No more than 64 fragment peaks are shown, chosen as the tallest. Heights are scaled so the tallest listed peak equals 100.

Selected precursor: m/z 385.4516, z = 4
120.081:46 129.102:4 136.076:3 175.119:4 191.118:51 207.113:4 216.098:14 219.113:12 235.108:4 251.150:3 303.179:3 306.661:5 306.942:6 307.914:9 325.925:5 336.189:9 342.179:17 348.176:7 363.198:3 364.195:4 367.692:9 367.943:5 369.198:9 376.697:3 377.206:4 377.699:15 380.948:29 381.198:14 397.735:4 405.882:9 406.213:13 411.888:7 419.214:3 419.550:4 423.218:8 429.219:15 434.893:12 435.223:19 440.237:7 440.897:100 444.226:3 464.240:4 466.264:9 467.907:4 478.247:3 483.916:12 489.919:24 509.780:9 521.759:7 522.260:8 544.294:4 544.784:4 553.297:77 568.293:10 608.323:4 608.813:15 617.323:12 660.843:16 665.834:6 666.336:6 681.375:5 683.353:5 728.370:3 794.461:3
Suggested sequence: AFSQSSHLIQHQR, 0.99
Monoisotopic mass: 1537.7750 Da; Matched intensity: 68%; Bond coverage: 12 of 12; Residues whose order the peaks leave open: none
Ions assigned: 120.081 -> immonium F, 175.119 -> y1, 191.118 -> a2, 207.113 -> internal-FS-CO, 216.098 -> internal-SQ, 219.113 -> b2, 235.108 -> internal-FS, 251.150 -> internal-HL, 303.179 -> y2, 367.692 -> y12⁴⁺, 367.943 -> y12⁴⁺ isotope, 369.198 -> y9³⁺, 380.948 -> precursor-H2O⁴⁺, 381.198 -> precursor-NH3⁴⁺, 397.735 -> y6²⁺, 411.888 -> y10³⁺, 440.237 -> y3, 440.897 -> y11³⁺, 466.264 -> y7²⁺, 489.919 -> y12³⁺, 509.780 -> y8²⁺, 544.294 -> y9-H2O²⁺, 544.784 -> y9-NH3²⁺, 553.297 -> y9²⁺, 568.293 -> y4, 608.323 -> y10-H2O²⁺, 608.813 -> y10-NH3²⁺, 617.323 -> y10²⁺, 660.843 -> y11²⁺, 681.375 -> y5, 794.461 -> y6

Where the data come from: Sample details: run type: standard. Precursor fragmentation: HCD. Sample: chemically synthesised peptides.